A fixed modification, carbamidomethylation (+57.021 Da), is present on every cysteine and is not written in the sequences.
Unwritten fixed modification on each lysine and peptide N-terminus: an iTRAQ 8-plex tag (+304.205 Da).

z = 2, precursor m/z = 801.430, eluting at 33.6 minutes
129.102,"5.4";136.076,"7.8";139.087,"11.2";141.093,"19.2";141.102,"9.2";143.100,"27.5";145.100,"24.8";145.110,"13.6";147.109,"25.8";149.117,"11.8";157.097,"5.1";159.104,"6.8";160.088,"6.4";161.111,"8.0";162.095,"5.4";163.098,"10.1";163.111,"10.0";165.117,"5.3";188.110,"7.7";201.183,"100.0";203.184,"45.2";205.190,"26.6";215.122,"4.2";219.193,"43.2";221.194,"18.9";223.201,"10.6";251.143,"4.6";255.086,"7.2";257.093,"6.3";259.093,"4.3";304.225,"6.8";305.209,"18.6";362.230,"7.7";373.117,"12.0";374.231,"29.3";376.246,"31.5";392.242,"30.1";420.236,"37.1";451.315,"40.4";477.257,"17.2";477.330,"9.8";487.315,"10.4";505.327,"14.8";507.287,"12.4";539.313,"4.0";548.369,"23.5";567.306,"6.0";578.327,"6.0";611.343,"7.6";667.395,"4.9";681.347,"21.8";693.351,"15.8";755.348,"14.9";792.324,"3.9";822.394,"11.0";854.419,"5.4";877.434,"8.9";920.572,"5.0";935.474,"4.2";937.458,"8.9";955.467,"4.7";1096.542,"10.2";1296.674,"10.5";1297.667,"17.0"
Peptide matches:
#1 AMADELSEK | 90%
Calculated mass: 1600.8592 Da
Explained intensity: 15%
Cleavages seen: 7 of 8
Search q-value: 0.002
From protein: Caveolin-1 (CAV1, Q03135)
Organism: Homo sapiens
Annotated peaks:
m/z 451.315: y1
m/z 667.395: y3
m/z 376.246: b1
m/z 507.287: b2
m/z 578.327: b3
m/z 693.351: b4
m/z 822.394: b5
m/z 935.474: b6
m/z 305.209: tag ion

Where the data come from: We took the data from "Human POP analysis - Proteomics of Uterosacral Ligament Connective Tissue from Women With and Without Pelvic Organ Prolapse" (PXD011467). Sample: Homo sapiens. The enzyme used for digestion was trypsin. Spectrometer: Q Exactive.